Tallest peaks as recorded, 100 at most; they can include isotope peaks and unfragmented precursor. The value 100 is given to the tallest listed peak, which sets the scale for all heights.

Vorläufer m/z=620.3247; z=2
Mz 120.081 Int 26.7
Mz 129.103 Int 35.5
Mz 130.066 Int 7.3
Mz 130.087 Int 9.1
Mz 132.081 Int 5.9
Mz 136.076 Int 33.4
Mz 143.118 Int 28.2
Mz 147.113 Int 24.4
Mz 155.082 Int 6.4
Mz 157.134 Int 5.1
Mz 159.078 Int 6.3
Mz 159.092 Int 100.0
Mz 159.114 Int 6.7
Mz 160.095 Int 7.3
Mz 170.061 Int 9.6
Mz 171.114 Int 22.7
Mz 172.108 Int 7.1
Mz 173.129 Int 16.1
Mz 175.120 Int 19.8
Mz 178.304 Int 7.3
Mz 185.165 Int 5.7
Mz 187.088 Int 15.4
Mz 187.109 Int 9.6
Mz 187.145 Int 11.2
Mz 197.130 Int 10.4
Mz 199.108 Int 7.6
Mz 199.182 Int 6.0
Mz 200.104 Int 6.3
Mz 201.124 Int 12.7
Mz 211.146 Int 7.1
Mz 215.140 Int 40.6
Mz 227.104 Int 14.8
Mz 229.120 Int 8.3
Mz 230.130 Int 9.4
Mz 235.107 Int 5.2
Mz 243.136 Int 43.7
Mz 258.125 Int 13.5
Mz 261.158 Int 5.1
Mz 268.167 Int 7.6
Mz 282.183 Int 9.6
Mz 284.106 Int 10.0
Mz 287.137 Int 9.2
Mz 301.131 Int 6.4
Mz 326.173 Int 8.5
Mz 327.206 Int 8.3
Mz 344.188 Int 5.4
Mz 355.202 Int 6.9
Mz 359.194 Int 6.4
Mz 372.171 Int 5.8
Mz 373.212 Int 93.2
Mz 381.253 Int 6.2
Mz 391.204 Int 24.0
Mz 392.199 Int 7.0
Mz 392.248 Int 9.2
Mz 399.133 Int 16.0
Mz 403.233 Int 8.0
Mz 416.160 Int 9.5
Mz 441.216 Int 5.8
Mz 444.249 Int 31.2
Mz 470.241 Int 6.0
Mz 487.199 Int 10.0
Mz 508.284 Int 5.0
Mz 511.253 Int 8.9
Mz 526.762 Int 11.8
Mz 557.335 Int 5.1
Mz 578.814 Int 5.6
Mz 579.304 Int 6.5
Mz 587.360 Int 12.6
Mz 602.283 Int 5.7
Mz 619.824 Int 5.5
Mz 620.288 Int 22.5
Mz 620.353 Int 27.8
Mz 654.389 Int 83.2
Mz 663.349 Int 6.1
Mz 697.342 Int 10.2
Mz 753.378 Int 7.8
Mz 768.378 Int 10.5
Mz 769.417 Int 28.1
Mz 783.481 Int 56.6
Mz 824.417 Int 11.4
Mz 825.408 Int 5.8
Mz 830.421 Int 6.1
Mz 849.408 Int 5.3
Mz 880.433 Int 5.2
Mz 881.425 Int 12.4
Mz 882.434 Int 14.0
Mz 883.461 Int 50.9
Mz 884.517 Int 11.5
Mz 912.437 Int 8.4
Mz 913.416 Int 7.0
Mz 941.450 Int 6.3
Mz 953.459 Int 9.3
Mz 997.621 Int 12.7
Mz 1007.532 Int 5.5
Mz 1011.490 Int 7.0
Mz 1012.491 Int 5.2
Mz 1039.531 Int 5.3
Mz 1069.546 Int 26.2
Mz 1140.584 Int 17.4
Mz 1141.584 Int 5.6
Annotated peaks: 147.113 [y1 +K], 373.212 [y3 +PE], 444.249 [y4 +A], 557.335 [y5 +L], 654.389 [y6 +P], 769.417 [y7 +D], 883.461 [y8 +N], 1069.546 [y9 +W], 1140.584 [y10 +A], 171.114 [b2 +VA], 129.103 [y1-H2O], 130.087 [y1-NH3], 355.202 [y3-H2O], 526.762 [y9-NH3 2+], 143.118 [a2], 282.183 [PLA internal], 326.173 [DPL internal], 372.171 [AWN internal], 416.160 [WND internal], 487.199 [AWND internal], 508.284 [PLAPE internal], 159.092 [W immonium], 160.095 [W immonium isotope], 1141.584 [y10 isotope]
First choice: VAWNDPLAPEK
Confidence: firm
PTMs: none
Theoretical neutral mass: 1238.6295 Da
Precursor mass error: +4.3 ppm
Bond coverage: 9 of 10
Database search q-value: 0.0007
Observed mass: 1238.635 Da

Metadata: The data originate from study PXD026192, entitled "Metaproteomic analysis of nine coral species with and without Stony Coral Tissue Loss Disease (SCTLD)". Experimental condition: organism: Colpophyllia natans; material: coral nubbin (tissue with skeleton). enzyme=trypsin. Measured on Orbitrap Fusion Lumos.